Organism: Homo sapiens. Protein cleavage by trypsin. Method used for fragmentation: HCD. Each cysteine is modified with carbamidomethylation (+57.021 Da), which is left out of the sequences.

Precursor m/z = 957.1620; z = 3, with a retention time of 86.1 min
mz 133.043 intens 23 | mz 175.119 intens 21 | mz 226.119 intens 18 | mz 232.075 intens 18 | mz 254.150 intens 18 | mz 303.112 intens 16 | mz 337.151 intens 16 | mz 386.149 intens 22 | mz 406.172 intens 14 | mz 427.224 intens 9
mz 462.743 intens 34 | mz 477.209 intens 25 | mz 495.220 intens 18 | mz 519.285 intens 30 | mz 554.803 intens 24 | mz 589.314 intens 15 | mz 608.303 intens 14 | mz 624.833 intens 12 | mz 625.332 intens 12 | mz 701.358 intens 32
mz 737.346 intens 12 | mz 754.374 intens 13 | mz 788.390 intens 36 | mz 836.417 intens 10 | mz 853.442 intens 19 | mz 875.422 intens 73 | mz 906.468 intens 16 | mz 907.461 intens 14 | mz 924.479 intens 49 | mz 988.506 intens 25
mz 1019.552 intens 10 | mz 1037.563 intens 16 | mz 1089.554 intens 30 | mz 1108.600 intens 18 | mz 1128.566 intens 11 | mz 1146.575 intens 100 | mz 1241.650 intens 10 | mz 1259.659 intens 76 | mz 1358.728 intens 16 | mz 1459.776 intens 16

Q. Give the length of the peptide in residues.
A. 28 residues.

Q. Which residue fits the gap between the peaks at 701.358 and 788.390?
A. The residue mass of serine (S) is 87.032, which matches the gap of 87.032.

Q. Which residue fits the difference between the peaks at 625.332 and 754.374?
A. The gap is 129.042, which matches glutamate (E), residue mass 129.043.

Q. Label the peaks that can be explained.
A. [(133.043, "C(cam) immonium"), (175.119, "y1"), (226.119, "b2"), (232.075, "AC internal"), (303.112, "ACA internal"), (337.151, "b3-NH3"), (495.220, "b5-NH3"), (608.303, "b6-NH3"), (625.332, "b6"), (701.358, "y6"), (737.346, "b7-NH3"), (754.374, "b7"), (788.390, "y7"), (836.417, "b8-NH3"), (853.442, "b8"), (875.422, "y8"), (906.468, "b9-H2O"), (907.461, "b9-NH3"), (924.479, "b9"), (988.506, "y9"), (1019.552, "b10-H2O"), (1037.563, "b10"), (1089.554, "y10"), (1108.600, "b11"), (1128.566, "y11-H2O"), (1146.575, "y11"), (1241.650, "y12-H2O"), (1259.659, "y12"), (1358.728, "y13"), (1459.776, "y14")]

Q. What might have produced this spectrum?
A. QPQSALEVALACAATVIGTISSPQATER (confidence 0.99)